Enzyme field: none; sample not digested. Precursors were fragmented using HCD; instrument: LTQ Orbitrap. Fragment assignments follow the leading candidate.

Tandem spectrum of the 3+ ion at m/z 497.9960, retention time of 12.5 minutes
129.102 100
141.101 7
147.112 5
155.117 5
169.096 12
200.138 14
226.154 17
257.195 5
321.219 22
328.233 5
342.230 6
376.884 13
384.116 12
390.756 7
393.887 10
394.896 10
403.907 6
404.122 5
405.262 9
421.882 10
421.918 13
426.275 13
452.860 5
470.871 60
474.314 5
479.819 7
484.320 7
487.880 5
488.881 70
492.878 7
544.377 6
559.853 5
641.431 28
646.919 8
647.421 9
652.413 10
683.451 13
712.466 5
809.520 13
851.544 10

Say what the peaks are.
129.102 = y1-H2O, 147.112 = y1, 200.138 = b2, 257.195 = y2-H2O, 321.219 = y6^2, 342.230 = b7^2, 390.756 = b8^2, 405.262 = y8^2, 426.275 = b9^2, 474.314 = y14^3, 544.377 = y5, 559.853 = b12^2, 641.431 = y6, 646.919 = y13^2, 647.421 = y13^2 iso1, 683.451 = b7, 712.466 = y7, 809.520 = y8, 851.544 = b9

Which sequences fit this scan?
  AKGKKVAPAPAVVKK (0.99)